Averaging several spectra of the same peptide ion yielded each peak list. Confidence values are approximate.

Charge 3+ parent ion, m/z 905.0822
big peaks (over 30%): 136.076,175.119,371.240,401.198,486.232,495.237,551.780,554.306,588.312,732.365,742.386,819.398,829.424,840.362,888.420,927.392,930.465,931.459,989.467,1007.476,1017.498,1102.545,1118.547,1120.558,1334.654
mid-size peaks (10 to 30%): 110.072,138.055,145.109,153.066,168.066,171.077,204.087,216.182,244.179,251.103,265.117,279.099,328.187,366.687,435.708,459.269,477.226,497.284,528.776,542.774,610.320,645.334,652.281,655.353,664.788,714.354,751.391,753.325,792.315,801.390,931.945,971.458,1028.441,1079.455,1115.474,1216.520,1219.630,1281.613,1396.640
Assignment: [iTRAQ4plex]-VAGSEGSSSTLVDYTSTSSTGGS[Phospho]PVR 99%
Modifications: an iTRAQ 4-plex tag on the N-terminus and phosphorylation on S23
Elemental formula: C105[13C]3H178N30[15N]O48P
Calculated monoisotopic mass: 2712.2249 Da
Matched intensity: 73%
Fragment ions: 136.076 is Y immonium, 145.109 is cleaved tag, 175.119 is y1, 216.182 is a1, 244.179 is b1, 251.103 is internal DY-CO, 265.117 is internal YT, 279.099 is internal DY, 328.187 is internal LVD, 371.240 is y3, 459.269 is b4, 497.284 is y5-H3PO4, 554.306 is y6-H3PO4, 588.312 is b5, 645.334 is b6, 652.281 is y6, 655.353 is y7-H3PO4, 714.354 is b7-H2O, 732.365 is b7, 742.386 is y8-H3PO4, 753.325 is y7, 801.390 is b8-H2O, 819.398 is b8, 829.424 is y9-H3PO4, 840.362 is y8, 888.420 is b9-H2O, 927.392 is y9, 930.465 is y10-H3PO4, 931.459 is y10-H3PO4 13C, 989.467 is b10-H2O, 1007.476 is b10, 1017.498 is y11-H3PO4, 1028.441 is y10, 1102.545 is b11-H2O, 1115.474 is y11, 1118.547 is y12-H3PO4, 1120.558 is b11, 1216.520 is y12, 1219.630 is b12, 1281.613 is y13-H3PO4, 1334.654 is b13, 1396.640 is y14-H3PO4

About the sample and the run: Organism of origin: Mus musculus. Peptides were fragmented with HCD.